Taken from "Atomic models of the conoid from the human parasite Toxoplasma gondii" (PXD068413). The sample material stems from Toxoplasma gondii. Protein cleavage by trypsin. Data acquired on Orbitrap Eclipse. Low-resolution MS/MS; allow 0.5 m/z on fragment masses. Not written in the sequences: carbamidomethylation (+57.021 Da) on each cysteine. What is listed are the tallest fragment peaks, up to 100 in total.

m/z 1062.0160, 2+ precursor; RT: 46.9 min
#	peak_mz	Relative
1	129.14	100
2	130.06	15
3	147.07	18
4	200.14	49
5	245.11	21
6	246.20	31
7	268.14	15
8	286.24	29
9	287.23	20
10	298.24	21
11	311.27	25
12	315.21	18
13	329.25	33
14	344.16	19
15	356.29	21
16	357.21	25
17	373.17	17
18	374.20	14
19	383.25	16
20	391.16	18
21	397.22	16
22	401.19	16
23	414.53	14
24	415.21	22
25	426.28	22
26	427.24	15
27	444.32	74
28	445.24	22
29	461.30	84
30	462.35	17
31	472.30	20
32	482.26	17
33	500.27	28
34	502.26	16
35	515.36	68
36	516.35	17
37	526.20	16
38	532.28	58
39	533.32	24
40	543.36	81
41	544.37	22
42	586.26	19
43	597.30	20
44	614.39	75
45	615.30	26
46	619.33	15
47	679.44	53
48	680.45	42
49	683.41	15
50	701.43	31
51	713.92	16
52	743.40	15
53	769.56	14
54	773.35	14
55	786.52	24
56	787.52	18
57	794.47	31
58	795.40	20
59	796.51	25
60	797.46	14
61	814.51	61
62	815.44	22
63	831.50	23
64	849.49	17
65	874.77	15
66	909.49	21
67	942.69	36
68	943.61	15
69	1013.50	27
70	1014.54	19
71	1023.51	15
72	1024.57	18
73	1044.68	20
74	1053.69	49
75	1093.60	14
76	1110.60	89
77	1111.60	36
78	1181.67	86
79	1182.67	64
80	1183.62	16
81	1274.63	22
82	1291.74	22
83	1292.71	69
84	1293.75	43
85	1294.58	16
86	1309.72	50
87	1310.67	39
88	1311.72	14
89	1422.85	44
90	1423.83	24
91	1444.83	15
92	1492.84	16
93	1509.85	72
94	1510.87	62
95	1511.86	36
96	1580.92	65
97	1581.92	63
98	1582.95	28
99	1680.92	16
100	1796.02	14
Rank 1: AKEDVASLQASNDDFASQVK
Confidence in the match: 99%
Modifications: none; Molecular formula: C89H143N25O35; Error: -0.2 ppm; Explained intensity: 65%; Bond coverage: 17 of 19; Source protein: Myosin F (TGME49_278870, A0A125YRU2); Protein positions: 1050-1069; Protein's organism: Toxoplasma gondii; Neutral mass: 2122.017 Da
Peak identities:
mz,ion
129.14,y1-H2O
147.07,y1
200.14,b2
246.20,y2
311.27,b3-H2O
329.25,b3
356.29,y3-H2O
426.28,b4-H2O
444.32,b4
445.24,b4 iso1
461.30,y4
462.35,y4 iso1
515.36,a5 or y5-NH3
532.28,y5
533.32,y5 iso1
543.36,b5
544.37,b5 iso1
597.30,b6-NH3
614.39,b6
615.30,b6 iso1
679.44,y6
683.41,b7-H2O
701.43,b7
786.52,a8
794.47,y7
795.40,y7 iso1
796.51,b8-H2O
814.51,b8
815.44,b8 iso1
909.49,y8
942.69,b9
943.61,b9 iso1
1013.50,b10
1014.54,b10 iso1
1023.51,y9
1093.60,y10-NH3
1110.60,y10
1111.60,y10 iso1
1181.67,y11
1182.67,y11 iso1
1309.72,y12
1310.67,y12 iso1
1422.85,y13
1423.83,y13 iso1
1444.83,b14
1509.85,y14
1510.87,y14 iso1
1580.92,y15
1581.92,y15 iso1